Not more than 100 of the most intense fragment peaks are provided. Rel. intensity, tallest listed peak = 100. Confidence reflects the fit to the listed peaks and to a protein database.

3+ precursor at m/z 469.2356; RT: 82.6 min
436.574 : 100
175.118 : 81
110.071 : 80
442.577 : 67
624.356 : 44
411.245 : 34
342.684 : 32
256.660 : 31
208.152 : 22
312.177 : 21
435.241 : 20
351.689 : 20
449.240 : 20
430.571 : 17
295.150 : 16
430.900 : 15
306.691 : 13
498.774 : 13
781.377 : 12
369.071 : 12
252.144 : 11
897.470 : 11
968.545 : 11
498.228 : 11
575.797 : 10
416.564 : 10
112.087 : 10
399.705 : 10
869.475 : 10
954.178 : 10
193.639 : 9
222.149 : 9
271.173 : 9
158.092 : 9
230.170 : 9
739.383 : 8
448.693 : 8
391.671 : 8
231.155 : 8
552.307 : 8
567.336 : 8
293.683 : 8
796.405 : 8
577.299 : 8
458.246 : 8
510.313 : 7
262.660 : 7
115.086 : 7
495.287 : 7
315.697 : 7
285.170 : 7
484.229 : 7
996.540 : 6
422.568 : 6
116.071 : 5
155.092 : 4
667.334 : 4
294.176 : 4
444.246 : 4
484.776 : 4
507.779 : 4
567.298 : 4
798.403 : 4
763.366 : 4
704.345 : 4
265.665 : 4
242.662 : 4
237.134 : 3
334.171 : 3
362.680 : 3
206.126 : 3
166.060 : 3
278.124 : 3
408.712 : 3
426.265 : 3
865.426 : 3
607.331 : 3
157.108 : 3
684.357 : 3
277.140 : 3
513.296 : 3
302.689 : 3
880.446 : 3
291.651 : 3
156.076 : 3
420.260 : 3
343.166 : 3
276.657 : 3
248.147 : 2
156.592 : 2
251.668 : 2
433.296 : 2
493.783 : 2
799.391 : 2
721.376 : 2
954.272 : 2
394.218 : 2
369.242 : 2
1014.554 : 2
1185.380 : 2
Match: [+229.1629]-RGS[+79.9663]GDGGVVHR (confidence 99%)
Formula: C51[13C]4H94N20[15N]O20P
Monoisotopic mass: 1404.6826 Da
Error: +1.7 ppm
Matched intensity: 59%
Bonds covered: 10 of 10
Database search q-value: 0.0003
Neutral mass: 1404.685 Da
Residues whose order the peaks leave open: none
Fragment assignments: 436.574 [parent-H3PO4+++], 175.118 [y1], 110.071 [Imm-H], 624.356 [y6], 411.245 [y3], 342.684 [b5-H3PO4++], 256.660 [b3-H3PO4++], 312.177 [y2], 449.240 [b8-H3PO4++], 295.150 [y2-NH3], 498.774 [b9-H3PO4++], 897.470 [b8-H3PO4], 498.228 [b8++], 112.087 [Imm-R-NH3], 399.705 [b7-H3PO4++], 193.639 [b1++], 222.149 [b2++], 158.092 [y1-NH3], 230.170 [tag ion], 739.383 [y7], 448.693 [b7++], 391.671 [b5++], 567.336 [y5], 796.405 [y8], 510.313 [y4], 285.170 [b4-H3PO4++], 996.540 [b9-H3PO4], 567.298 [b10-H3PO4++], 798.403 [b7-H3PO4], 237.134 [VH internal], 206.126 [y3++], 426.265 [b2-NH3], 865.426 [y9-H3PO4], 607.331 [y6-NH3], 157.108 [y1-H2O], 684.357 [b5-H3PO4], 156.592 [y2++], 721.376 [y7-H2O], 394.218 [y3-NH3]

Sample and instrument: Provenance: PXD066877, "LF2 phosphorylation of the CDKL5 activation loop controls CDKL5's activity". Sample from Chlamydomonas reinhardtii. The sample: method: TMT 6-plex, Q Exactive Plus. The sample was digested using trypsin. MS/MS fragmentation: HCD.